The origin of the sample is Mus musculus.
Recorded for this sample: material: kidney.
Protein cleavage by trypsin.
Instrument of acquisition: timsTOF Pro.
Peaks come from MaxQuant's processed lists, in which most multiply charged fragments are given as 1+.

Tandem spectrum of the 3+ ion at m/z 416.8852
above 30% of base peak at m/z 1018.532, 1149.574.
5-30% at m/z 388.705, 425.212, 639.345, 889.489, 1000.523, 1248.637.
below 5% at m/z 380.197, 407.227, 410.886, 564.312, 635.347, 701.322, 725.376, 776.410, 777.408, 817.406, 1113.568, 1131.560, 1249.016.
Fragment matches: 425.212: y3 +SYR | 639.345: y4 +K(+86.04) | 776.410: y5 +H | 388.705: y5(2+) | 889.489: y6 +L | 1018.532: y7 +E | 1149.574: y8 +M | 380.197: y5-NH3(2+) | 1000.523: y7-H2O | 1131.560: y8-H2O | 410.886: precursor-H2O(3+) | 1248.637: precursor
Proposed sequence: VMELHK(+86.04)SYR
ID confidence: 0.90
Modified residues: hydroxyisobutyrylation on K6; Formula: C55H89N15O16S; Calculated mass: 1247.6332 Da; Explained intensity: 94%; Cleavages seen: 6 of 8; Species: Mus musculus; Neutral mass: 1247.634 Da